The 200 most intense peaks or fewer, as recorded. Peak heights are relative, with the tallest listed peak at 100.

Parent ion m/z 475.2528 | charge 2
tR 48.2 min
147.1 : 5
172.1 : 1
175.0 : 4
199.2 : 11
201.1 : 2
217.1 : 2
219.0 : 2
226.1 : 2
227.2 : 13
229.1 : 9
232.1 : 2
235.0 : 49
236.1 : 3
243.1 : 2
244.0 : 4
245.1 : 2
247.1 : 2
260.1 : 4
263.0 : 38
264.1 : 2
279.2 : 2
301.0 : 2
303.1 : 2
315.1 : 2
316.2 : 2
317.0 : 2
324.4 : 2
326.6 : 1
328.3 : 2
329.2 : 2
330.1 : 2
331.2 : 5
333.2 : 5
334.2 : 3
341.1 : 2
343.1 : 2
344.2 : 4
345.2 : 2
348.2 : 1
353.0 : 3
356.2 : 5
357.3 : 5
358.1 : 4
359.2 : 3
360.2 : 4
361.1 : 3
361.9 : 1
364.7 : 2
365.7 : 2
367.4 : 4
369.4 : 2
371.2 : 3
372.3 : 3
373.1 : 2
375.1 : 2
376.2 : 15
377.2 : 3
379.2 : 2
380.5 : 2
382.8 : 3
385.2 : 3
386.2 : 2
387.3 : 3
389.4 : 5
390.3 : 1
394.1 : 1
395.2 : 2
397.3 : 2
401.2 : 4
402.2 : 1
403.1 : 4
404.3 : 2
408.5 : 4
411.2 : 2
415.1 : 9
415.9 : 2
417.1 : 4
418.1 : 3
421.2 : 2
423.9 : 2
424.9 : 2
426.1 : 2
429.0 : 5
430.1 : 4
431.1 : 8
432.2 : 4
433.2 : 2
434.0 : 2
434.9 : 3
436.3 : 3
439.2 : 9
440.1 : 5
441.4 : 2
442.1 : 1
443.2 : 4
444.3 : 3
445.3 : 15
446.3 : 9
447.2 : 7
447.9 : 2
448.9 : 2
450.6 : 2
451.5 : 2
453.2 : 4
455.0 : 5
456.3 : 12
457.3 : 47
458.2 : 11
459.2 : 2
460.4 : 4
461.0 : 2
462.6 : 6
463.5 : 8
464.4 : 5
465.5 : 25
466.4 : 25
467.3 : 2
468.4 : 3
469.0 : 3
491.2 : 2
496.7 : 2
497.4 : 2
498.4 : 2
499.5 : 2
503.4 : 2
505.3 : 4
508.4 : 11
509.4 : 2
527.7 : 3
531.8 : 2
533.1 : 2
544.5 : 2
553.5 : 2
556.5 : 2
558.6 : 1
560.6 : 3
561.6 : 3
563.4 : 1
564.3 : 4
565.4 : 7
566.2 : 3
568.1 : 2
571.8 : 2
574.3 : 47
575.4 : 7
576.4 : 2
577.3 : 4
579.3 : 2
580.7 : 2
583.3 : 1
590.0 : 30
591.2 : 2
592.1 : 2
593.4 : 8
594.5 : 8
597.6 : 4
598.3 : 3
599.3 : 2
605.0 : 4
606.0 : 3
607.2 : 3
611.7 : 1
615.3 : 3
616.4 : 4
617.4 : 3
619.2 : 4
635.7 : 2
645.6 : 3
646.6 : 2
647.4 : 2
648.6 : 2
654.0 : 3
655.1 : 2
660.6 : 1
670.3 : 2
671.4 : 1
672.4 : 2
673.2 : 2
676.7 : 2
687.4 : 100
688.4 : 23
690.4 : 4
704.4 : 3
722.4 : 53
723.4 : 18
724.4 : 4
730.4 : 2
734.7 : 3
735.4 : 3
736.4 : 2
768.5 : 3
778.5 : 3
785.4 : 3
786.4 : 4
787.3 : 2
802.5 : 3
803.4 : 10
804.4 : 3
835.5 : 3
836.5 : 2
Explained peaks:
y(1) +K: 147.1
y(3) +AI: 331.2
y(4) +N: 445.3
y(5) +E: 574.3
y(6) +L: 687.4
b(2) +DF: 263.0
b(3) +L: 376.2
b(4) +E: 505.3
b(7) +NAI: 803.4
b(7)-NH3: 786.4
a(2): 235.0
b(3) iso1: 377.2
y(5) iso1: 575.4
y(6) iso1: 688.4
b(7)-NH3 iso1: 787.3
b(7) iso1: 804.4
Best candidate: DFLENAIK
Certainty: 99%
Could also be: none
Modifications: none; Theoretical neutral mass: 948.4916 Da; Mass error: -0.6 ppm; Share of listed intensity explained: 30%; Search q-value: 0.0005; Measured neutral mass: 948.491 Da; Stretches of unproven order: D1-F2, A6-I7

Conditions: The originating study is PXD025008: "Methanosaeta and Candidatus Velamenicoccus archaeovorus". Recorded for this sample: run type: fraction series; organism: Methanosaeta and Candidatus Velamenicoccus archaeovorus (enrichment culture); material: cells; medium: methanogenic medium with limonene as carbon source; fraction: gel slice 01. Cleaved with trypsin. Fragmentation by CID; spectra measured on LTQ Orbitrap Velos. Low-resolution MS/MS; allow 0.5 m/z on fragment masses.